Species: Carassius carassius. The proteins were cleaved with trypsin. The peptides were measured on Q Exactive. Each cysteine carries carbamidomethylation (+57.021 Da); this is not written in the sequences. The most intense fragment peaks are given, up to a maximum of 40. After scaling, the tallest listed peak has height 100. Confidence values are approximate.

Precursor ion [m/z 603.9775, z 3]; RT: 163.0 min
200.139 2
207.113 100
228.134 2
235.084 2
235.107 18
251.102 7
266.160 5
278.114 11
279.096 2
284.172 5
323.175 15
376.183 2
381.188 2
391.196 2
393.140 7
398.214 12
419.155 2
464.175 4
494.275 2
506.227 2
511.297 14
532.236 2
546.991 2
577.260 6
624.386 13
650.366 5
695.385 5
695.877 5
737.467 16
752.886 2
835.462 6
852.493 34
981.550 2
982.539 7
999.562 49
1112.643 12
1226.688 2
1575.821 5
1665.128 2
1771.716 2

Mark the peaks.
200.139 int. NL-CO, 207.113 a2, 228.134 int. NL, 235.107 b2, 251.102 int. DY-CO, 266.160 y2-H2O, 278.114 int. YN, 279.096 int. DY, 284.172 y2, 381.188 y3-NH3, 391.196 int. YNL, 393.140 int. DYN, 398.214 y3, 464.175 int. ADYN, 494.275 y4-NH3, 506.227 int. DYNL, 511.297 y4, 624.386 y5, 695.385 y11^2, 737.467 y6, 752.886 y12^2, 835.462 y7-NH3, 852.493 y7, 981.550 y8-H2O, 982.539 y8-NH3, 999.562 y8, 1112.643 y9, 1226.688 y10, 1575.821 y13

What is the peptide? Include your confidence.
SFADYNLFDLLLNHK
Certainty: very strong
Could also be: -